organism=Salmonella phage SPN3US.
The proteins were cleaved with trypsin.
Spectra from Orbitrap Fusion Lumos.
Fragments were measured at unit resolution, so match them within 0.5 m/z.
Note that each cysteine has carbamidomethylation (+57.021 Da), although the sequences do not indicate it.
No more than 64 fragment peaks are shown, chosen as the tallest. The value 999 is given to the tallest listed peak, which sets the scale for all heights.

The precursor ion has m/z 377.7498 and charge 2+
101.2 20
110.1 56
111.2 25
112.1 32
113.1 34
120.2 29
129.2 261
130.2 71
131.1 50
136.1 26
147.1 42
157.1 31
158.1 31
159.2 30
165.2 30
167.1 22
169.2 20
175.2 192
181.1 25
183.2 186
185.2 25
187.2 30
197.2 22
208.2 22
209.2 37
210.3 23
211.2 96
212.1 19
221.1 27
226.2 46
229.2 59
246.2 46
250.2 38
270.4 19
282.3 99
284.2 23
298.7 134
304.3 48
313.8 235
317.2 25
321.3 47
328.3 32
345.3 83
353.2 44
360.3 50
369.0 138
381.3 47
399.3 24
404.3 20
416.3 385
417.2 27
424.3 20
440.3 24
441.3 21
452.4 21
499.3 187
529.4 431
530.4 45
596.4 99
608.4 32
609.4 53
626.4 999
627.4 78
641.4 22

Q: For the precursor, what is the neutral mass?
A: Taking the proton mass 1.00728 off the m/z and then multiplying by 2 gives 753.485 Da.

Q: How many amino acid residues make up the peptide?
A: 7 residues.

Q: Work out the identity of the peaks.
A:
175.2  y1
246.2  y2
345.3  y3
416.3  y4
529.4  y5
626.4  y6
313.8  y6++
226.2  b2
157.1  y1-H2O
229.2  y2-NH3
399.3  y4-NH3
609.4  y6-NH3
208.2  b2-H2O
209.2  b2-NH3
321.3  b3-H2O
101.2  a1
369.0  prec-H2O++
417.2  y4 isotope
530.4  y5 isotope
627.4  y6 isotope

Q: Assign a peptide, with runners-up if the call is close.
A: KPLAVAR - very strong